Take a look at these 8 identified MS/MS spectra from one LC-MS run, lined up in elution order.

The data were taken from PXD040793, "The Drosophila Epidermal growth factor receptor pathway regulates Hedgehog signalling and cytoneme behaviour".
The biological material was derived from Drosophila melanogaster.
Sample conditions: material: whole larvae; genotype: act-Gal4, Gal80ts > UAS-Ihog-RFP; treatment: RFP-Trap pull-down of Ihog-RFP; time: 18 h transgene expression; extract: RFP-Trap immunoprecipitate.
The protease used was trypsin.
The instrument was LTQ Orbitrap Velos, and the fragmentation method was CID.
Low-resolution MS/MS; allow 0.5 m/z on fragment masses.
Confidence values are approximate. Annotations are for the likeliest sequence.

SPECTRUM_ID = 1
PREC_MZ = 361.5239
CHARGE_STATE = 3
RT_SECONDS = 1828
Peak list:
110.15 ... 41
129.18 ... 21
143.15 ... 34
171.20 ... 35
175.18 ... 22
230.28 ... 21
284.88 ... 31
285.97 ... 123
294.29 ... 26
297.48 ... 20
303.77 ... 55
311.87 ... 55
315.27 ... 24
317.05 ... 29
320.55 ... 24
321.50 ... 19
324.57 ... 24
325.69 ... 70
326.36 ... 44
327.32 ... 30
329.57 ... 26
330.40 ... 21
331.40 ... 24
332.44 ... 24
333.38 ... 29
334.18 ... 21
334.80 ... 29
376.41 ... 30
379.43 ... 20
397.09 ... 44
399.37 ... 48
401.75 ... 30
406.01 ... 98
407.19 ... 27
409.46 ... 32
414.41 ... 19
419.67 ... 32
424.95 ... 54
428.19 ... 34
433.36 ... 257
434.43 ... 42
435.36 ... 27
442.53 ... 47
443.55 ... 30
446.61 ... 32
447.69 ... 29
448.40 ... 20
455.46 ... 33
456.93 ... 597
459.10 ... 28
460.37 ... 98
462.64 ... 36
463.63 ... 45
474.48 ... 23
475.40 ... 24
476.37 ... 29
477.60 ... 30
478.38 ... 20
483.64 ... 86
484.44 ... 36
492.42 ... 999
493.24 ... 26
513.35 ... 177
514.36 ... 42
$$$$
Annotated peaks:
  492.42 y8^2+
  456.93 y7^2+
  285.97 b3
  483.64 y8-H2O^2+ or y8-NH3^2+
  171.20 b2
Rank 1: VADKDFLM(ox)K
Confidence: good, 95%
Elemental formula: C48H79N11O15S
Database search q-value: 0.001
Species: Drosophila melanogaster

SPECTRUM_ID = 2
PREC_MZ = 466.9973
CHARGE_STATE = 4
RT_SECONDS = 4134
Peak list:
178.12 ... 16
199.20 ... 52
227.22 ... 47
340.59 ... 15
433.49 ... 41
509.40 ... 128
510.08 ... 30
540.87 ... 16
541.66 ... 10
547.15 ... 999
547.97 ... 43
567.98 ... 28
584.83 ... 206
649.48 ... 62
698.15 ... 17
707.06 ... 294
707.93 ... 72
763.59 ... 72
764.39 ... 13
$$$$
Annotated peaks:
  547.15 y14^3+
  707.06 y12^2+
  584.83 y15^3+
  509.40 y13^3+
  763.59 y13^2+
  649.48 y11^2+
  199.20 a2
  227.22 b2
  433.49 y11^3+
  567.98 y10^2+
Rank 1: ILIIDYDVHHGQGTQR
Confidence: good, 90%
Elemental formula: C82H129N25O25
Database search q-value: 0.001

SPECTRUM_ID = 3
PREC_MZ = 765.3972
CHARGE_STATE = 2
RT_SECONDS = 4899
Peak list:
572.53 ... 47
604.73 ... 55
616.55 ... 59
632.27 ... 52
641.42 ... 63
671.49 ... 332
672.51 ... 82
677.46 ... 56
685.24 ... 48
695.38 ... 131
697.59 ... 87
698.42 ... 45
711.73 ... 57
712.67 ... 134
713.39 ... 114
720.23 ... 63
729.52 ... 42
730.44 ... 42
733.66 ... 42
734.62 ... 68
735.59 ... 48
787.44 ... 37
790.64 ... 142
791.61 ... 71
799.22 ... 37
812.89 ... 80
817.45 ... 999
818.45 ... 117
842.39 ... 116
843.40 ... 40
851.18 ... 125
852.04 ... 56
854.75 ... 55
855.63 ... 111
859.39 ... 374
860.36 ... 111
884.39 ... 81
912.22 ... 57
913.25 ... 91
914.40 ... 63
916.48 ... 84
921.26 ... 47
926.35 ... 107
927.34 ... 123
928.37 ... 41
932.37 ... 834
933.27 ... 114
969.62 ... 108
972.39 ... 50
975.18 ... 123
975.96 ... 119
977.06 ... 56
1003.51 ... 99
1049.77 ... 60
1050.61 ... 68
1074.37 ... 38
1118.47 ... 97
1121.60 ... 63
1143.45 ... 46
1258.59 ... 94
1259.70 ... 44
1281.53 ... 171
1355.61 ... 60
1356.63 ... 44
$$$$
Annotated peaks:
  859.39 b7
  671.49 y6
  842.39 b7-NH3
  860.36 b7 isotope
  1258.59 y11
  672.51 y6 isotope
  972.39 b8
  1143.45 b10
  1259.70 y11 isotope
  843.40 b7-NH3 isotope
Rank 1: RDALC(cam)QDLNGVLR
Confidence: good, 90%
Elemental formula: C62H108N22O21S
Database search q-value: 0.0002
Species: Drosophila melanogaster

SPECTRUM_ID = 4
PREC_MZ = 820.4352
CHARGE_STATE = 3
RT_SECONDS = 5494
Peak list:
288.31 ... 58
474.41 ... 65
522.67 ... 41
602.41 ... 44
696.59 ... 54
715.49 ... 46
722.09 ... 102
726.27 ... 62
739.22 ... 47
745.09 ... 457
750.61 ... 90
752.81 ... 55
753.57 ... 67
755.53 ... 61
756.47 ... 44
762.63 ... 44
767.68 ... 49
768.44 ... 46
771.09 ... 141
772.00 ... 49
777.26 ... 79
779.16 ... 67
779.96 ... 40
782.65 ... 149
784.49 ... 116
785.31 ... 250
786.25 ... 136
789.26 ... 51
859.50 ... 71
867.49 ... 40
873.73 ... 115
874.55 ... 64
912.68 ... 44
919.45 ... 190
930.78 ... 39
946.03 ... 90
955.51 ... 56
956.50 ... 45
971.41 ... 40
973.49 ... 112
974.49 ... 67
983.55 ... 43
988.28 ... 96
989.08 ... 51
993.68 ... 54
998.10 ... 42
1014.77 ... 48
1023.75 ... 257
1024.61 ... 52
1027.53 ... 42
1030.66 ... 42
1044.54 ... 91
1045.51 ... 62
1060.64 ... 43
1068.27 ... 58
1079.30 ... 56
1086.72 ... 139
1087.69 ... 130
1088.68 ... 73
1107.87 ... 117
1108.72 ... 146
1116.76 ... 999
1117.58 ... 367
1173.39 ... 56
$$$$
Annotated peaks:
  1116.76 y21^2+
  745.09 y21^3+
  1023.75 y19^2+
  785.31 y7-NH3
  782.65 y22^3+
  1086.72 b21^2+
  786.25 y7-NH3 isotope
  784.49 y7-H2O
  873.73 y16^2+
  973.49 y9
  988.28 y18^2+
  1044.54 y10
  859.50 y8
  974.49 y9 isotope
  474.41 y4
  1045.51 y10 isotope
  288.31 y2
  993.68 b19^2+
  715.49 y6
  602.41 y5
  1027.53 y10-NH3
Rank 1: NIGEANDKIIAFEANGSLKGELR
Confidence: firm, 99%
Elemental formula: C106H175N31O36
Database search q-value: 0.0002
Species: Drosophila melanogaster

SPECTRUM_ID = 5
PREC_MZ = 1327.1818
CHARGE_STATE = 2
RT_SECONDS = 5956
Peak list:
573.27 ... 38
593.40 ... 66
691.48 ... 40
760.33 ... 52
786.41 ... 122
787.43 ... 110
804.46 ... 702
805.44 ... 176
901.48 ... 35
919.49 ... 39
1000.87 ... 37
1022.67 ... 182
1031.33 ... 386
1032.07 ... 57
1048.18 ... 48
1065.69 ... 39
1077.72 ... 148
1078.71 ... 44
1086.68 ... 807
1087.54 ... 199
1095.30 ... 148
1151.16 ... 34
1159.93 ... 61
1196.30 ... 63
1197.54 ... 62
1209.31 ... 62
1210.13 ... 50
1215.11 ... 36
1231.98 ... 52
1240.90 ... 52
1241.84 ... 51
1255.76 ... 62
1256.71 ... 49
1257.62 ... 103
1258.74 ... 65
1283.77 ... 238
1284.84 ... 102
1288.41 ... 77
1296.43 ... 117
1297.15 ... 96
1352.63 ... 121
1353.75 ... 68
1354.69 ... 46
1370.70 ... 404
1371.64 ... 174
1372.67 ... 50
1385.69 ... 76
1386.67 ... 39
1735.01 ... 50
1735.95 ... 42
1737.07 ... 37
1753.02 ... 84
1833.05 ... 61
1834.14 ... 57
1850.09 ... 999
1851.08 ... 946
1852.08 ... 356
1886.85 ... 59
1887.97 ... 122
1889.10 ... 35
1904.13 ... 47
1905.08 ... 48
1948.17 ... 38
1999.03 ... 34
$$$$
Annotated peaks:
  1850.09 b16
  1851.08 b16 isotope
  804.46 y7
  1370.70 y12
  1031.33 y18^2+
  1283.77 b11
  805.44 y7 isotope
  1371.64 y12 isotope
  1095.30 y19^2+
  786.41 y7-H2O
  1352.63 y12-H2O
  1284.84 b11 isotope
  593.40 b5
  1209.31 y21^2+
  1833.05 b16-NH3
  1834.14 b16-NH3 isotope
  1735.01 b15
  1735.95 b15 isotope
  691.48 y6
  919.49 y8
  573.27 y5-NH3
  901.48 y8-H2O
Rank 1: VHVEQPPQIVRPPWADLTNEGDR
Confidence: good, 90%
Elemental formula: C117H181N35O36
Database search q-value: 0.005
Species: Drosophila melanogaster

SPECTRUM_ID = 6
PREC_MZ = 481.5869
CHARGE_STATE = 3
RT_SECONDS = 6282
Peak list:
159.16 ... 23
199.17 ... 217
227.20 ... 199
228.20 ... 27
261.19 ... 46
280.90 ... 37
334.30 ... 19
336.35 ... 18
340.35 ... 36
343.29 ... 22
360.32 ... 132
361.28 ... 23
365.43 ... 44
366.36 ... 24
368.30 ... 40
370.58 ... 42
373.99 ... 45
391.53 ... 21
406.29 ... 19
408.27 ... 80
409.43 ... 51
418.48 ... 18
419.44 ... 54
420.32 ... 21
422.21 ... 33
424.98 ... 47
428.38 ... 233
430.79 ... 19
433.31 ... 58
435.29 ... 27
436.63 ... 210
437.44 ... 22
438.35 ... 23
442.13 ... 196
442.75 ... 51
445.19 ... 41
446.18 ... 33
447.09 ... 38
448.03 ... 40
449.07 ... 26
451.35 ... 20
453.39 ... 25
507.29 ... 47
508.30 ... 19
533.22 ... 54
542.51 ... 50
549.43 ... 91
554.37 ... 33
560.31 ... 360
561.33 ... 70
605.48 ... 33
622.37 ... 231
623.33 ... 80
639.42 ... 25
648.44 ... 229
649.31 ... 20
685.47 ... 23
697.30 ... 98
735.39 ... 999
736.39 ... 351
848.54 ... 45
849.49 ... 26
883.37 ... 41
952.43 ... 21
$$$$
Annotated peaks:
  560.31 y5
  199.17 b2
  442.13 b7^2+ or y11-H2O^3+
  360.32 y3
  697.30 b6
  561.33 y5 isotope
  261.19 y2
  883.37 b7
  554.37 y9^2+
  435.29 b4
  159.16 W immonium
  361.28 y3 isotope
Rank 1: TPHVDFWSLVNK
Confidence: firm, 99%
Elemental formula: C68H99N17O18
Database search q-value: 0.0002

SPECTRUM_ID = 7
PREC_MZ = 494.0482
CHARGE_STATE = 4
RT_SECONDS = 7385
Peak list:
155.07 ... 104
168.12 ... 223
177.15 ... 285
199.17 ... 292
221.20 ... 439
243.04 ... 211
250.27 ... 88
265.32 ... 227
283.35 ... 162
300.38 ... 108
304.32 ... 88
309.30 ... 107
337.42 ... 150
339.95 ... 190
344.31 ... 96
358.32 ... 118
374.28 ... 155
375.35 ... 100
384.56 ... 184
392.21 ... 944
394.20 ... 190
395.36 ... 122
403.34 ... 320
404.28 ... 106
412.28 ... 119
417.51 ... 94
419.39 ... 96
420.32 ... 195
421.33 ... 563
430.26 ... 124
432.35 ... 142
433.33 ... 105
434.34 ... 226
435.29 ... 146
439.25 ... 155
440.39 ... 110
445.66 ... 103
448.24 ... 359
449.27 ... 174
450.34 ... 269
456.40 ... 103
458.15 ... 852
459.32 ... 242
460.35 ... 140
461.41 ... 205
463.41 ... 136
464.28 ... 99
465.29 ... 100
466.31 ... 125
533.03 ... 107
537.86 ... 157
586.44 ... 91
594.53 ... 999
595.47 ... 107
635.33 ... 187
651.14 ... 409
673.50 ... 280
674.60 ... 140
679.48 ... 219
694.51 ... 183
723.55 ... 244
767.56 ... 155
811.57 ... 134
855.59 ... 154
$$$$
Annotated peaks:
  594.53 b10^2+
  392.21 b3
  651.14 b11^2+
  673.50 y6
  450.34 y8^2+
  694.51 b12^2+
  537.86 b9^2+
  674.60 y6 isotope
  586.44 y5
Rank 1: FDEKEKLLAILSLNIVK
Confidence: good, 90%
Elemental formula: C92H157N21O26
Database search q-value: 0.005

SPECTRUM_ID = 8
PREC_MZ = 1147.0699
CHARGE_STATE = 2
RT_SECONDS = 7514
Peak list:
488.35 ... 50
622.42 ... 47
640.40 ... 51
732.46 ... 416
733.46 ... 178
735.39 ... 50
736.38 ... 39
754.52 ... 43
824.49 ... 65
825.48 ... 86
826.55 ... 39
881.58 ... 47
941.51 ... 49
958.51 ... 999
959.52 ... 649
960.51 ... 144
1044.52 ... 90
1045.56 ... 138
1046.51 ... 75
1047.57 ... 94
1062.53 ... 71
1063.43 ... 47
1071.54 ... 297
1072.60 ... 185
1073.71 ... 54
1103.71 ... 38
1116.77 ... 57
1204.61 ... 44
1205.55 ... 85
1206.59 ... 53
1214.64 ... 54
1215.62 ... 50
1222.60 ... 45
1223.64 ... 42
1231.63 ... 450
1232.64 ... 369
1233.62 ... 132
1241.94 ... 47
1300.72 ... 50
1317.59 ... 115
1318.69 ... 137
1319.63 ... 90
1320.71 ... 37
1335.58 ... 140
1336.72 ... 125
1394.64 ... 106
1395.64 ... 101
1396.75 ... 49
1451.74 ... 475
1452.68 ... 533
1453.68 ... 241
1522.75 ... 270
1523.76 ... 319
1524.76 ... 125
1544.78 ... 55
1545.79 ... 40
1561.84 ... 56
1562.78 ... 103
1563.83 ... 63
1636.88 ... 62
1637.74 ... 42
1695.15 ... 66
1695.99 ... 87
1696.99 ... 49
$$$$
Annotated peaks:
  958.51 y8
  959.52 y8 isotope
  1452.68 y12 isotope
  1451.74 y12
  1231.63 y10
  732.46 y6
  1232.64 y10 isotope
  1523.76 y13 isotope
  1071.54 y9
  1522.75 y13
  1072.60 y9 isotope
  733.46 y6 isotope
  1335.58 b12
  1045.56 b10-NH3
  1318.69 b12-NH3
  1336.72 b12 isotope
  1317.59 b12-H2O
  1394.64 y11
  1395.64 y11 isotope
  1044.52 b10-H2O
  1319.63 b12-NH3 isotope
  825.48 b8-NH3
  1205.55 b11-NH3
  1046.51 b10-NH3 isotope
  1062.53 b10
  824.49 b8-H2O
  1561.84 b14
  1544.78 b14-NH3
  1214.64 y10-NH3
  1206.59 b11-NH3 isotope
  640.40 b6-H2O
  488.35 y4
  1215.62 y10-NH3 isotope
  941.51 y8-NH3
  881.58 b9-H2O
  1063.43 b10 isotope
  1222.60 b11
  1204.61 b11-H2O
  754.52 b7-NH3
  1223.64 b11 isotope
  1545.79 b14-NH3 isotope
  826.55 b8-NH3 isotope
  1103.71 y19^2+
Rank 1: SILENTLAGYC(cam)LPEPFNAQR
Confidence: good, 90%
Elemental formula: C101H157N27O32S
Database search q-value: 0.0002
Species: Drosophila melanogaster